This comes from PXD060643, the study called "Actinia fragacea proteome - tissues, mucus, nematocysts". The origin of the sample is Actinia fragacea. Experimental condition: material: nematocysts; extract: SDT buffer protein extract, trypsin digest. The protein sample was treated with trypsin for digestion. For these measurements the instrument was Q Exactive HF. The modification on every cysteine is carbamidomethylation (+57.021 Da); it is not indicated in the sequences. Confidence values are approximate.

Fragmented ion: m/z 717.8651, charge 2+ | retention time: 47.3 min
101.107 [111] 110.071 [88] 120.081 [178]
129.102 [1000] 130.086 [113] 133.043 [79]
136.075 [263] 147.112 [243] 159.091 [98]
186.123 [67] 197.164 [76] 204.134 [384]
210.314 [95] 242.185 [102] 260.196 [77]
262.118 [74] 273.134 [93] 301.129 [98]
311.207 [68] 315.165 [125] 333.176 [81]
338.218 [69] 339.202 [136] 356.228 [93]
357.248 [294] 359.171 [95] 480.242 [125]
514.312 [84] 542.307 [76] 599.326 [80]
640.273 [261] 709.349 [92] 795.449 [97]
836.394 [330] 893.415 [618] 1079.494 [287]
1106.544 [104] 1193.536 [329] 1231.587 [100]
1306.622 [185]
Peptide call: KLNWGPVCFEGK
Conf.: confident, 99%
Next best: none in contention
Modified residues: only the fixed ones
Molecular formula: C66H99N17O17S
Cleavages seen: 10 of 11
Neutral mass: 1433.716 Da
Residues whose order the peaks leave open: P6-V7
Fragment annotation:
- 101.107: a1
- 120.081: immonium F
- 129.102: y1-H2O
- 130.086: y1-NH3
- 133.043: immonium C(cam)
- 147.112: y1
- 159.091: immonium W
- 186.123: y2-H2O
- 204.134: y2
- 242.185: b2
- 273.134: internal-NW-CO
- 301.129: internal-NW
- 315.165: y3-H2O
- 333.176: y3
- 338.218: b3-H2O
- 339.202: b3-NH3
- 356.228: b3
- 480.242: y4
- 514.312: a4
- 542.307: b4
- 599.326: b5
- 640.273: y5
- 709.349: prec-NH3 2+
- 795.449: b7
- 836.394: y7
- 893.415: y8
- 1079.494: y9
- 1193.536: y10
- 1231.587: b10
- 1306.622: y11